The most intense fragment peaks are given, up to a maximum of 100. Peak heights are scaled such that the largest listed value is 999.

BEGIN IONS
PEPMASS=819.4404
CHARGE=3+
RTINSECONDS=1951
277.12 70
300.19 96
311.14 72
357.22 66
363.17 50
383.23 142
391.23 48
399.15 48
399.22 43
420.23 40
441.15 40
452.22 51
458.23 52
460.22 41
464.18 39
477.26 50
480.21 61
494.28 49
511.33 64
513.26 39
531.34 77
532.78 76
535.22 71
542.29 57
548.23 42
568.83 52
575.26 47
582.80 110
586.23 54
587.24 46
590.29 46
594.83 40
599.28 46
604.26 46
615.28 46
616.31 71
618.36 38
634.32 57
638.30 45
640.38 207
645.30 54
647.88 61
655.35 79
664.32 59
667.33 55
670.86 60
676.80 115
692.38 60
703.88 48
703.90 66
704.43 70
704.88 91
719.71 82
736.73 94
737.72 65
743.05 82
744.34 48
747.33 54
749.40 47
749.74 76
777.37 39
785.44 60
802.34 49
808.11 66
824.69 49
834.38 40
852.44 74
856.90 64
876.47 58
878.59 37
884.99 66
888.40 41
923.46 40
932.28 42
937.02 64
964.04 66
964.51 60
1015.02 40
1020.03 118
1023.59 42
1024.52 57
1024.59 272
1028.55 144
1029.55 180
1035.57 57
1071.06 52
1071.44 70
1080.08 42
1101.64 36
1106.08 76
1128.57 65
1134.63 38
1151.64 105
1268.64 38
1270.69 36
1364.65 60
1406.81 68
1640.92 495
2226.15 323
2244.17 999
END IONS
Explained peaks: 300.19 -> b3, 363.17 -> internal QAY, 383.23 -> b4-H2O, 494.28 -> internal EHVK, 511.33 -> y4, 640.38 -> y5, 703.90 -> y13^2, 719.71 -> y20^3, 785.44 -> y14^2, 876.47 -> y16-NH3^2, 884.99 -> y16^2, 964.04 -> y18^2, 1020.03 -> y19-NH3^2, 1023.59 -> y9, 1028.55 -> y19^2, 1134.63 -> y10-NH3, 1151.64 -> y10, 1406.81 -> y13, 1640.92 -> y15, 2226.15 -> y21-H2O, 2244.17 -> y21
Proposed peptides:
1) VLSTEGTQAYLAAQGVQVEHVKK | 99%
Theoretical neutral mass: 2455.3071 Da | Share of listed intensity explained: 41% | Backbone bonds with an ion: 12 of 22 | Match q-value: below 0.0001 | Organism: Caulobacter vibrioides | Order not fixed by the main ion series: V1-L2, G6-T7, L11-A13, G15-V18, H20-K23

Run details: Sample organism: Caulobacter vibrioides NA1000. Recorded for this sample: strain: NA1000; material: whole cells. Protease for the digest: trypsin. Tandem mass spectra were obtained on timsTOF Pro.